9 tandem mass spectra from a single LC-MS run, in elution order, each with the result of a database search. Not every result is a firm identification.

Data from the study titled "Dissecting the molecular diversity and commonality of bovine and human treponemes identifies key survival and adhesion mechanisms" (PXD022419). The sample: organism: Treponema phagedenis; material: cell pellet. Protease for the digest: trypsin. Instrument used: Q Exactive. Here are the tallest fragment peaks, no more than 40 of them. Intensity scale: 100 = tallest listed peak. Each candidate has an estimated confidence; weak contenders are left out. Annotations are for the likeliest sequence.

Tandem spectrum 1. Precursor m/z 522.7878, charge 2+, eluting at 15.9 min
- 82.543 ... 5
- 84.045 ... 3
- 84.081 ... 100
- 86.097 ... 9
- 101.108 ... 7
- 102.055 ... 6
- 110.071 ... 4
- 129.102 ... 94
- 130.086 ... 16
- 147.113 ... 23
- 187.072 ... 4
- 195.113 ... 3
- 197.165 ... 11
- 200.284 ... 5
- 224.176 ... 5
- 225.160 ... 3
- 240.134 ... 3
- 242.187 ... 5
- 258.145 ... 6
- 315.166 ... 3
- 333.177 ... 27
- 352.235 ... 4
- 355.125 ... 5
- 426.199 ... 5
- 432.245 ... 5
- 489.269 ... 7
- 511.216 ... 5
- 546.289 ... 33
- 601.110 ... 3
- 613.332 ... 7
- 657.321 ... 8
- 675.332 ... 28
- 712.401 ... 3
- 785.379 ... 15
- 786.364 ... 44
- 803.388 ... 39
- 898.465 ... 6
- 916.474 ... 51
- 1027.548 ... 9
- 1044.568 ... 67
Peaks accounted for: 84.05 = immonium E-H2O | 84.08 = immonium K-NH3 | 86.10 = immonium L/I | 101.11 = a1 | 102.06 = immonium E | 129.10 = y1-H2O | 130.09 = y1-NH3 | 147.11 = y1 | 187.07 = internal EG | 224.18 = b2-H2O | 225.16 = b2-NH3 | 242.19 = b2 | 258.15 = y2-H2O | 315.17 = y3-H2O | 333.18 = y3 | 352.24 = b3-H2O | 432.25 = y4 | 489.27 = y5 | 546.29 = y6 | 613.33 = b6 | 657.32 = y7-H2O | 675.33 = y7 | 712.40 = b7 | 785.38 = y8-H2O | 786.36 = y8-NH3 | 803.39 = y8 | 898.47 = b9 | 916.47 = y9 | 1044.57 = parent
Likeliest peptide: KLQEGGVGEK - near certain
Modified residues: none | Calculated monoisotopic mass: 1043.5611 Da | Explained intensity: 92% | Precursor neutral mass: 1043.561 Da

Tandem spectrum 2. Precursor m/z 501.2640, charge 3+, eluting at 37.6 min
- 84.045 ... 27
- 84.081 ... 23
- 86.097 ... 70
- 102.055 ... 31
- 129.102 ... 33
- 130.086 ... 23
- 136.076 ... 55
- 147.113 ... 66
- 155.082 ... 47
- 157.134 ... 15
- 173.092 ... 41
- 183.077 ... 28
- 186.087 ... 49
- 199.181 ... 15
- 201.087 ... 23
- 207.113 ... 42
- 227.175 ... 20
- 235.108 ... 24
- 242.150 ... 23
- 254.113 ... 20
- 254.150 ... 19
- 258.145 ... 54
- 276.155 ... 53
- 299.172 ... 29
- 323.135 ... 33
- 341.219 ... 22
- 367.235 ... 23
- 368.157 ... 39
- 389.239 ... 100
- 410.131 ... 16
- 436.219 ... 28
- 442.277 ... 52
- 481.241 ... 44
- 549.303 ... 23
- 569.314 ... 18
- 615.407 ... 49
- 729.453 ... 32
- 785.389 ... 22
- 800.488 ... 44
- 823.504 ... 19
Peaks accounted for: 84.05 = immonium Q-NH3 | 86.10 = immonium L/I | 136.08 = immonium Y | 207.11 = a2 | 235.11 = b2 | 242.15 = internal AIG | 258.15 = internal SAV | 276.16 = y5-H2O++ | 299.17 = internal GLQ | 569.31 = y5 | 785.39 = y7
Likeliest peptide: AYAIGLQTDSAVHR - toss-up
Precursor neutral mass: 1500.770 Da

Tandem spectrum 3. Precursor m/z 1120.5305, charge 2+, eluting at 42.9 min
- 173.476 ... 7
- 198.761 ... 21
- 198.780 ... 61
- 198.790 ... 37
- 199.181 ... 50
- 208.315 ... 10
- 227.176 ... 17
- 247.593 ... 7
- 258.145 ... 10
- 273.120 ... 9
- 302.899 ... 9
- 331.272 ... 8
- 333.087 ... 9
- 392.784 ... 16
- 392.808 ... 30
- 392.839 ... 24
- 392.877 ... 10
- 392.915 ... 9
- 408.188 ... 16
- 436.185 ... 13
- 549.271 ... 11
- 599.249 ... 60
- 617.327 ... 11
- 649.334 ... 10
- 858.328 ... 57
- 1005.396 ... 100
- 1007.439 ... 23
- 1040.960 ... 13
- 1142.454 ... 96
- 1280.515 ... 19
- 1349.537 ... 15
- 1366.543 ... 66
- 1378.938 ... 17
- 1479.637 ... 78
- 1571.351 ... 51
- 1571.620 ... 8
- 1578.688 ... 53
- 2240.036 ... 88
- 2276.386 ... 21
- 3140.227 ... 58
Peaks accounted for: 199.18 = a2 | 227.18 = b2 | 258.15 = y2-H2O | 273.12 = internal TGN | 333.09 = internal GDC(+57.02) | 436.19 = internal TGNY | 599.25 = y4 | 858.33 = y7 | 1005.40 = y8 | 1007.44 = y17++ | 1142.45 = y9 | 1366.54 = y11 | 1479.64 = y12 | 1578.69 = y13 | 2240.04 = parent
Likeliest peptide: IITGNYVLSHHFSGDC(+57.02)YEK - very likely
Modified residues: carbamidomethylation on C16 | Calculated monoisotopic mass: 2239.0368 Da | Explained intensity: 59% | Precursor neutral mass: 2239.046 Da

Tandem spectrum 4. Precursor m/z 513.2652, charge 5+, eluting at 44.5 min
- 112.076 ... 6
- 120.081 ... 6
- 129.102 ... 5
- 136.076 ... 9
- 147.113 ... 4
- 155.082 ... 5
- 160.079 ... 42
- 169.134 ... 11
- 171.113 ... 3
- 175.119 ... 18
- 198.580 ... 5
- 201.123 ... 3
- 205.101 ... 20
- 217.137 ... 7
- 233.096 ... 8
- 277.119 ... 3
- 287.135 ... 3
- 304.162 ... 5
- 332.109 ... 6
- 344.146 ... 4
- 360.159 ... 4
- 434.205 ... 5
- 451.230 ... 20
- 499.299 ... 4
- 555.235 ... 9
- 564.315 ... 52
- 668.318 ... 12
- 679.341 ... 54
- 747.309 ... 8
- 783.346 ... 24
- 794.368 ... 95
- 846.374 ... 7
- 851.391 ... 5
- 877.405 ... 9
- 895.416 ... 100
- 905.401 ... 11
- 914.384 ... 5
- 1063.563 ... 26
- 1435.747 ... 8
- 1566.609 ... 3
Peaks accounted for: 129.10 = y1-H2O | 136.08 = immonium Y | 147.11 = y1 | 201.12 = y2-NH3 | 747.31 = b6 | 846.37 = b7 | 1063.56 = y10 | 1435.75 = y14
Likeliest peptide: EHGPYYVIAPGIAMPHARPETGAK - toss-up
Precursor neutral mass: 2561.290 Da
Likely interfering peptide: LMDIGC(+57.02)YR, 2+, precursor 514.24. Ions: 175.12 = y1 | 360.16 = b3 | 555.24 = y4 | 668.32 = y5 | 783.35 = y6 | 914.38 = y7

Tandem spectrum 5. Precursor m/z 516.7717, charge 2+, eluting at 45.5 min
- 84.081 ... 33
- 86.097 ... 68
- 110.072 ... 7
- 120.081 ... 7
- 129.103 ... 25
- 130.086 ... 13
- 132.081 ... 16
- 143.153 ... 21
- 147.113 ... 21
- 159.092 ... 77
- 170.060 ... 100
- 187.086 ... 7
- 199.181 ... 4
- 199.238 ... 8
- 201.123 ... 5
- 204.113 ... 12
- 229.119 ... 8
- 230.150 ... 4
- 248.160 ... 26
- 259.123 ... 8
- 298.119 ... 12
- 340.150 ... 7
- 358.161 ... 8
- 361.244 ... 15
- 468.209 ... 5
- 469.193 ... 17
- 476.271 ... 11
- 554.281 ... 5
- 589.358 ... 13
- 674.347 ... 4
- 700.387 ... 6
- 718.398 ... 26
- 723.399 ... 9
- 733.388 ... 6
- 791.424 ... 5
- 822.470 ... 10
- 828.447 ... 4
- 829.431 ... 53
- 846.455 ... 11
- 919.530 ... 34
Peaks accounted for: 84.08 = immonium K-NH3 | 86.10 = immonium L/I | 129.10 = y1-H2O | 130.09 = y1-NH3 | 147.11 = y1 | 159.09 = immonium W | 201.12 = internal LD-CO | 229.12 = internal LD | 230.15 = y2-H2O | 248.16 = y2 | 298.12 = b2-NH3 | 340.15 = internal ELD-H2O | 358.16 = internal ELD | 361.24 = y3 | 476.27 = y4 | 589.36 = y5 | 700.39 = y6-H2O | 718.40 = y6 | 828.45 = y7-H2O | 829.43 = y7-NH3 | 846.46 = y7
Likeliest peptide: WQELDITK - near certain
Modified residues: none | Calculated monoisotopic mass: 1031.5288 Da | Explained intensity: 61% | Precursor neutral mass: 1031.529 Da

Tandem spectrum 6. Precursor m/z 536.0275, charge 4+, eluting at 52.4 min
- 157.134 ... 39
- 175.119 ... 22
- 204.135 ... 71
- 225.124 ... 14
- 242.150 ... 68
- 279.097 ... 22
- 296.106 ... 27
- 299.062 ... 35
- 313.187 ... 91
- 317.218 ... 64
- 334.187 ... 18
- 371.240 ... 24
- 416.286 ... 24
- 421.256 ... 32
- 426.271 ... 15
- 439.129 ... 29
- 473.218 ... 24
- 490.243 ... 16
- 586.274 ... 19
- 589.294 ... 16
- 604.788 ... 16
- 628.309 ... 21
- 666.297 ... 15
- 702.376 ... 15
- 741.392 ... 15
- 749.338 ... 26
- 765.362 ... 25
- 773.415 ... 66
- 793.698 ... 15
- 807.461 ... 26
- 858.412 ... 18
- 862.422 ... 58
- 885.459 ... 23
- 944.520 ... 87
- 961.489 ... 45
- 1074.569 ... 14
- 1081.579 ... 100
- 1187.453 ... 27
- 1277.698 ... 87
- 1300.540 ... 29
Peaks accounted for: 204.14 = y2 | 225.12 = b2-NH3 | 242.15 = b2 | 279.10 = internal YD | 313.19 = b3 | 317.22 = y3 | 334.19 = internal PVH | 416.29 = y4 | 426.27 = b4 | 439.13 = internal C(+57.02)YD | 473.22 = internal QAIC(+57.02) | 586.27 = internal PVHHD | 749.34 = internal PVHHDY | 807.46 = y7 | 858.41 = y14++ | 944.52 = y8 | 1081.58 = y9 | 1277.70 = y11
Likeliest peptide: LQAIC(+57.02)YDPVHHDYLVLGK - near certain
Modified residues: carbamidomethylation on C5 | Calculated monoisotopic mass: 2140.0775 Da | Explained intensity: 57% | Precursor neutral mass: 2140.081 Da

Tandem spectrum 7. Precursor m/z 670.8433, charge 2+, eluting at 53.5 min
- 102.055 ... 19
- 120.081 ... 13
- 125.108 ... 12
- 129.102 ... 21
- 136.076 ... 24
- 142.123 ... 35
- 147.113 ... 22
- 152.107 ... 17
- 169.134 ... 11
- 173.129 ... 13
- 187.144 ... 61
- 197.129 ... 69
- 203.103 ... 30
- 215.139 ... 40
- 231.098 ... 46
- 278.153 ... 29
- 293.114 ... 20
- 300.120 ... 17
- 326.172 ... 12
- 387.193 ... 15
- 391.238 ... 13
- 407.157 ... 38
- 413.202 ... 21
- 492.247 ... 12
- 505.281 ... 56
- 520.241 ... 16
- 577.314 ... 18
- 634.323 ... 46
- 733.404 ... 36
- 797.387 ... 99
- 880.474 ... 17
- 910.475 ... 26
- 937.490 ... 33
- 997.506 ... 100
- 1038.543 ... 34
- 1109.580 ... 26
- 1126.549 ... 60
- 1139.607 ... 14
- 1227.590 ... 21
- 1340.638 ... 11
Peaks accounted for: 102.06 = immonium E | 129.10 = y1-H2O | 136.08 = immonium Y | 147.11 = y1 | 187.14 = a2 | 197.13 = b2-H2O | 203.10 = internal TE-CO | 215.14 = b2 | 231.10 = internal TE | 278.15 = y2 | 293.11 = internal YE | 326.17 = b3-H2O | 391.24 = y3 | 407.16 = internal YEN | 413.20 = b4-H2O | 505.28 = y4 | 520.24 = internal LYEN | 634.32 = y5 | 797.39 = y6 | 910.48 = y7 | 997.51 = y8 | 1126.55 = y9 | 1227.59 = y10
Likeliest peptide: LTESLYENIMK - near certain
Modified residues: none | Calculated monoisotopic mass: 1339.6694 Da | Explained intensity: 73% | Precursor neutral mass: 1339.672 Da

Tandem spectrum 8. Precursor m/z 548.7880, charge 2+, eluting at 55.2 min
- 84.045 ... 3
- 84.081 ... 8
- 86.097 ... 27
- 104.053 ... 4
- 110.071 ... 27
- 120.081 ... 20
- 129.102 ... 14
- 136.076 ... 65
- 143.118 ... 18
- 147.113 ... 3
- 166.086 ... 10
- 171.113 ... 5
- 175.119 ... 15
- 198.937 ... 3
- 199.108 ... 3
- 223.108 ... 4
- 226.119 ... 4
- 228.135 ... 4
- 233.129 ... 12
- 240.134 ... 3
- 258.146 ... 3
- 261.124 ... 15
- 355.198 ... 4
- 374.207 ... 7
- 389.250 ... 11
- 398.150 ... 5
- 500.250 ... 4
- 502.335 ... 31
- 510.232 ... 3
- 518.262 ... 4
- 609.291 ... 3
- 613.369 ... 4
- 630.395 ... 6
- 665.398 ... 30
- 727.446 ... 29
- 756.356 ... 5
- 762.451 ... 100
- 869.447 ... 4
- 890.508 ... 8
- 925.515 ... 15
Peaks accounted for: 84.05 = immonium E-H2O | 84.08 = immonium K-NH3 | 86.10 = immonium L/I | 120.08 = immonium F | 129.10 = y1-H2O | 147.11 = y1 | 228.14 = b3 | 258.15 = y2-H2O | 609.29 = y5 | 756.36 = y6 | 869.45 = y7
Likeliest peptide: GAVLFFADEK - very likely
Modified residues: none | Calculated monoisotopic mass: 1095.5601 Da | Explained intensity: 17% | Precursor neutral mass: 1095.561 Da
Likely interfering peptide: GIYPYILTR, 2+, precursor 548.31. Ions: 171.11 = b2 | 175.12 = y1 | 389.25 = y3 | 502.34 = y4 | 665.40 = y5 | 762.45 = y6 | 925.52 = y7

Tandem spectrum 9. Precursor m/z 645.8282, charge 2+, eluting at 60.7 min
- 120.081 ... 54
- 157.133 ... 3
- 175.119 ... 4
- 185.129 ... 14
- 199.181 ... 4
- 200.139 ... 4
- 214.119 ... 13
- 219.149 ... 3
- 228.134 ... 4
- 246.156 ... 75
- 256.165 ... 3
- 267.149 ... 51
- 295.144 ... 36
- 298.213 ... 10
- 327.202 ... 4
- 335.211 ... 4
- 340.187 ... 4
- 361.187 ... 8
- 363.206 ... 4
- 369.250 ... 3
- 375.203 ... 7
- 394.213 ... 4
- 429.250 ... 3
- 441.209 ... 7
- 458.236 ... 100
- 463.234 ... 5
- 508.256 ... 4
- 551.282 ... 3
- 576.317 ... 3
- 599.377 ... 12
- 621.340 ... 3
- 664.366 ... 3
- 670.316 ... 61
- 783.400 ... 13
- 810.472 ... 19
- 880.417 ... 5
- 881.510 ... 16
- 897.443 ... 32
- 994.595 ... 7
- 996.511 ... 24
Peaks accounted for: 120.08 = immonium F | 175.12 = y1 | 200.14 = internal NL-CO | 214.12 = internal VN | 228.13 = internal NL | 246.16 = y2 | 267.15 = a2 | 295.14 = b2 | 327.20 = internal VNL | 361.19 = y3 | 394.21 = b3 | 441.21 = y4-NH3 | 458.24 = y4 | 508.26 = b4 | 621.34 = b5 | 670.32 = y6 | 783.40 = y7 | 880.42 = y8-NH3 | 897.44 = y8 | 996.51 = y9
Likeliest peptide: FFVNLPDPDAR - near certain
Modified residues: none | Calculated monoisotopic mass: 1289.6404 Da | Explained intensity: 79% | Precursor neutral mass: 1289.642 Da
Likely interfering peptide: LALIAPNPELLK, 2+, precursor 646.40. Ions: 185.13 = b2 | 298.21 = b3 | 599.38 = y5 | 810.47 = y7 | 881.51 = y8 | 994.60 = y9